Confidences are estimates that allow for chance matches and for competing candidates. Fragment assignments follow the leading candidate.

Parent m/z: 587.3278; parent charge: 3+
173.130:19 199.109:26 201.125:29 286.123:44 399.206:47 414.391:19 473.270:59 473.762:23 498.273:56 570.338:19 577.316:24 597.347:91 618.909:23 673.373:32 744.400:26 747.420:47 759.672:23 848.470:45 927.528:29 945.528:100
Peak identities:
y5: 577.316
y7 +GL: 747.420
y8 +T: 848.470
y9 +P: 945.528
y9++: 473.270
b3 +PGM: 286.123
b4 +L: 399.206
b5 +V: 498.273
b6 +V: 597.347
b7 +F: 744.400
y6-NH3: 673.373
y9-H2O: 927.528
int(PT): 199.109
ID: PGMLVVFAPTGLTTEVK - 0.99
Elemental formula: C81H134N18O23S
Precursor error: +1.5 ppm
Explained intensity: 80%
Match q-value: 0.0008
Source protein: Elongation factor 1-alpha (RvY_12370-1, A0A1D1VJB8)
Location: 274-290
Protein's organism: Ramazzottius varieornatus
Order not shown by the fragments: P1-M3, G11-L12, T13-K17

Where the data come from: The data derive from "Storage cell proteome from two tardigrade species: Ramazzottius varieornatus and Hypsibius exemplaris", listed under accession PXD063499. Species in the dataset: Ramazzottius varieornatus and Hypsibius exemplaris. Storage cells from 100 starved adults per replicate isolated in HBSS, filtered (35 µm), processed with iST kit (lysis, trypsin digestion); nanoLC C18 120 min gradient, Orbitrap Exploris 480 with FAIMS (CV -45/-60), DDA HCD. Digested with trypsin. Recorded with HCD fragmentation (instrument: Orbitrap Exploris 480).